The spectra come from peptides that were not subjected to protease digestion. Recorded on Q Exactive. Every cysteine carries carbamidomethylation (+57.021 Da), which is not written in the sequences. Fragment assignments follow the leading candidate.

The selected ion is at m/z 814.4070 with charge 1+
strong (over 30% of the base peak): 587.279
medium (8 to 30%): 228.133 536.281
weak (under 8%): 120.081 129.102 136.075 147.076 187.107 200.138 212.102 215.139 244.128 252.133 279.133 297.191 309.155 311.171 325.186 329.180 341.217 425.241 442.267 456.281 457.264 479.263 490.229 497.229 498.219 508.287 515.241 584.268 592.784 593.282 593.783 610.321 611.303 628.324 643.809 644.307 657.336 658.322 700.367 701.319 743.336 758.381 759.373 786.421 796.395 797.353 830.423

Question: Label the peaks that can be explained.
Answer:
m/z 279.133: y_2+
m/z 490.229: y_5+
m/z 587.279: y_6+
m/z 700.367: y_7+
m/z 228.133: b_3+
m/z 325.186: b_4+
m/z 479.263: b_6+
m/z 536.281: b_7+
m/z 200.138: a_3+
m/z 297.191: a_4+
m/z 508.287: a_7+
m/z 796.395: p-H2O+
m/z 212.102: internal PGG
m/z 252.133: internal PPG
m/z 309.155: internal PPGG
m/z 136.075: imm(Y)

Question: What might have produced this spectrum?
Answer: GGIPPGGPY
Reliability: near certain
Not ruled out: n/a

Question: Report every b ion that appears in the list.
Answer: b3, b4, b6 and b7.

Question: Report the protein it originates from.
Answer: Peflin (Pef1, Q8BFY6), residues 73 to 81.

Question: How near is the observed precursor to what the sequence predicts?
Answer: Calc. m/z 814.4094, error -2.9 ppm.